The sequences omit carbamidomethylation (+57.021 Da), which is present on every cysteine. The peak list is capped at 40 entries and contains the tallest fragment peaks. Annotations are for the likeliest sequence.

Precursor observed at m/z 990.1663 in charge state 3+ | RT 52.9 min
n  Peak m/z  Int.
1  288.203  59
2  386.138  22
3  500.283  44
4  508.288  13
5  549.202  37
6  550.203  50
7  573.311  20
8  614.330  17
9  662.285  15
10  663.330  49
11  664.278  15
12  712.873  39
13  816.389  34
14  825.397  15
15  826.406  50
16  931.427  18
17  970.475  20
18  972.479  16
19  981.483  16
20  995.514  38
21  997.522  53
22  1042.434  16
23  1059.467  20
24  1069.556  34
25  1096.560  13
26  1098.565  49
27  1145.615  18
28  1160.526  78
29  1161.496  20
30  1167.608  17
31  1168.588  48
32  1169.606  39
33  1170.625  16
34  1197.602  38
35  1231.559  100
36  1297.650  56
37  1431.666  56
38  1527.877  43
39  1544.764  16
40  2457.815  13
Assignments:
288.203: y2
500.283: y4
614.330: y5
663.330: b11 2+
712.873: b12 2+
816.389: y7
931.427: y8
970.475: b8
1042.434: y9-NH3
1059.467: y9
1069.556: b9
1160.526: y10
1197.602: b10
1231.559: y11
1431.666: y13
1544.764: y14
Matches: {"[Carbamyl]-KPTETQELVQQVLSLATQDSDNPDLR": "99%"}
PTMs: carbamylation on the N-terminus | Theoretical neutral mass: 2967.4785 Da | Mass error: -0.5 ppm | Intensity explained: 48% | Bonds covered: 14 of 25 | Species: Homo sapiens

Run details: Sample: Homo sapiens. Sample details: run type: fraction series; strain: MHCC97H; material: cells; health: hepatocellular carcinoma; method: Q Exactive, data-dependent LC-MS/MS; fraction: fraction 10. Fragmented by HCD.